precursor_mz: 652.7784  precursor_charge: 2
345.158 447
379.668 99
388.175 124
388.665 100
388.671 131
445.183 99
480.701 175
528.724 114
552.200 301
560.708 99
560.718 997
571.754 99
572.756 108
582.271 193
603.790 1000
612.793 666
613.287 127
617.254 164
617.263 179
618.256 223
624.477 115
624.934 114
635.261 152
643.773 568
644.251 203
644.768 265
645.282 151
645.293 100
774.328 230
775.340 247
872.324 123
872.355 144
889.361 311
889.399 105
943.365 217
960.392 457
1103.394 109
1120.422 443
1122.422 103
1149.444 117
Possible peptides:
1) ALC[+57.0215]ADEY[+79.9663]RAR, probability 0.99
Modifications: carbamidomethylation on C3 and phosphorylation on Y7 | Chemical formula: C50H82N17O20PS | Error: +3.2 ppm | Matched intensity: 62% | Protein: Insulin receptor substrate 4 (IRS4, O14654) | Position in protein: 330-339 | Observed mass: 1303.542 Da | Order taken from the database: Y7-R10
Annotated peaks: 603.790 prec-H3PO4++, 560.718 y8++, 643.773 prec-H2O++, 960.392 y7, 345.158 b3, 1120.422 y8, 889.361 y6, 552.200 y8-NH3++, 774.328 y5, 943.365 y7-NH3, 644.251 prec-NH3++, 480.701 y7++, 617.254 y9++, 645.282 y4, 872.324 y6-NH3, 1103.394 y8-NH3, 445.183 y6++

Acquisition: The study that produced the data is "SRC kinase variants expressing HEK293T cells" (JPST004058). Organism(s): Homo sapiens. Recorded for this sample: strain: HEK293T; material: cell lysate; extract: TiO2 phosphopeptide enrichment. Proteins were subjected to digestion with trypsin.